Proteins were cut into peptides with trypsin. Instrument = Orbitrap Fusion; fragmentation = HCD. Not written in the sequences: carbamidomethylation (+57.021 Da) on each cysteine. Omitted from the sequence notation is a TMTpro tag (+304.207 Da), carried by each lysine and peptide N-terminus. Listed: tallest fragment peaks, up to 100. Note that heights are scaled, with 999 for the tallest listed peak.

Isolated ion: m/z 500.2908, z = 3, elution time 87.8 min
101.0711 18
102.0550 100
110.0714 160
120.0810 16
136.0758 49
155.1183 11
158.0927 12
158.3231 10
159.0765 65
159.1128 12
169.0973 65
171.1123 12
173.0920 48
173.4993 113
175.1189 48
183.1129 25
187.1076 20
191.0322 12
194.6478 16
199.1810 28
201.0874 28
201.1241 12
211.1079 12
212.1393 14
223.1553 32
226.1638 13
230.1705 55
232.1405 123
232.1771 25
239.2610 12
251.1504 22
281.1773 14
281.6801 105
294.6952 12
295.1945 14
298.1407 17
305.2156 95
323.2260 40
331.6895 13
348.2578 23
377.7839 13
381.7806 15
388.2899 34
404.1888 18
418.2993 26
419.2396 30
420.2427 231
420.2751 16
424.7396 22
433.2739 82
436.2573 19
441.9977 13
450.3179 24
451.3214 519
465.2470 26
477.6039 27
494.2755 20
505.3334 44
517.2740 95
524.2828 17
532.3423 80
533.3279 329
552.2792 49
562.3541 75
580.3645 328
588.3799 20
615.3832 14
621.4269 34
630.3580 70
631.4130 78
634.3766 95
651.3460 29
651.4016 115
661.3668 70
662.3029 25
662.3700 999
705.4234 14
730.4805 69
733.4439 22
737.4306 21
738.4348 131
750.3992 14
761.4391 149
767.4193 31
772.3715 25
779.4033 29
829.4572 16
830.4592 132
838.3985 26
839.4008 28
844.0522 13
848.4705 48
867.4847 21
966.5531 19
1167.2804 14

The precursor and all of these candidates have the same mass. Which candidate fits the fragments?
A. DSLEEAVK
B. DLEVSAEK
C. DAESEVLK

DLEVSAEK (B). The b and y ions that match come to 4 for A, 11 for B and 3 for C.

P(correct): 99%
Annotation: 102.0550: imm E, 159.0765: internal SA, 159.1128: internal VS-CO, 169.0973: internal VS-H2O, 173.0920: internal AE-CO, 187.1076: internal VS, 201.0874: internal AE, 226.1638: y1^2, 281.6801: y2-H2O^2, 305.2156: tag ion, 420.2427: b1, 451.3214: y1, 505.3334: a2, 533.3279: b2, 562.3541: y2-H2O, 580.3645: y2, 634.3766: a3, 651.4016: y3, 662.3700: b3, 733.4439: a4, 738.4348: y4, 761.4391: b4, 830.4592: b5-H2O, 848.4705: b5, 966.5531: y6